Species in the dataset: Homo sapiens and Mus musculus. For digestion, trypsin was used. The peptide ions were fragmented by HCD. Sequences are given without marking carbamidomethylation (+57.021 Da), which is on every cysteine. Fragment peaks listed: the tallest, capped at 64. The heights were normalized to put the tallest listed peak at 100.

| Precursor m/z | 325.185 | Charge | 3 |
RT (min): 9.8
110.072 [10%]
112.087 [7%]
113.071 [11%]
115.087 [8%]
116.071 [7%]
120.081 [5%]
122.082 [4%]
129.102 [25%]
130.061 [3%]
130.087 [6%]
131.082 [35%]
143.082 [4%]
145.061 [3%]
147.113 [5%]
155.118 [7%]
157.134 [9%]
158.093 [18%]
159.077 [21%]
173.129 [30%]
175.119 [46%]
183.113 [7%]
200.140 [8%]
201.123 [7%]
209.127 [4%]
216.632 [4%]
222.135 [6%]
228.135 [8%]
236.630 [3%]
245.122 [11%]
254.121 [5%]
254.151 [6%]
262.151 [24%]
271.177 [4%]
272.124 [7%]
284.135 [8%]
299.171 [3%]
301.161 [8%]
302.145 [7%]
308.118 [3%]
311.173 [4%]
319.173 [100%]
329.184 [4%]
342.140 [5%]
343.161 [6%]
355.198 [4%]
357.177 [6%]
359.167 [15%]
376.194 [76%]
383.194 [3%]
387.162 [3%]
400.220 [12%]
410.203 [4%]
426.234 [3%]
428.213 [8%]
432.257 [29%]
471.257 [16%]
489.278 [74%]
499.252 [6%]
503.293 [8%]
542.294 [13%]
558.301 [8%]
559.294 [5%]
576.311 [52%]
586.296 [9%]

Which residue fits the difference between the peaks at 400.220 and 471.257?
The difference is 71.037, which corresponds to alanine (A), residue mass 71.037.

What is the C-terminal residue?
Arginine (R)

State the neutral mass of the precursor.
It is 972.533 Da, since (m/z − 1.00728) × 3 gives that value.

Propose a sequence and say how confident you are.
AKEAAALGSR (prob. 99%)

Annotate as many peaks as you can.
imm. R-NH3 112.09 | y1-NH3 158.09 | y1 175.12 | b2-NH3 183.11 | b2 200.14 | y4^2 216.63 | y2-NH3 245.12 | y2 262.15 | internal EAA 272.12 | y3-H2O 301.16 | y3-NH3 302.15 | b3-H2O 311.17 | y3 319.17 | b3 329.18 | internal EAAA 343.16 | b4-NH3 383.19 | b4 400.22 | y4 432.26 | b5 471.26 | y5 503.29 | b6 542.29

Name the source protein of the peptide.
V-type proton ATPase subunit G 1 (ATP6V1G1, O75348, Homo sapiens), residues 57 to 66.

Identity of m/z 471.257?
That's b5 at m/z 471.257, in other words the first 5 residues (AKEAA), charge 1+.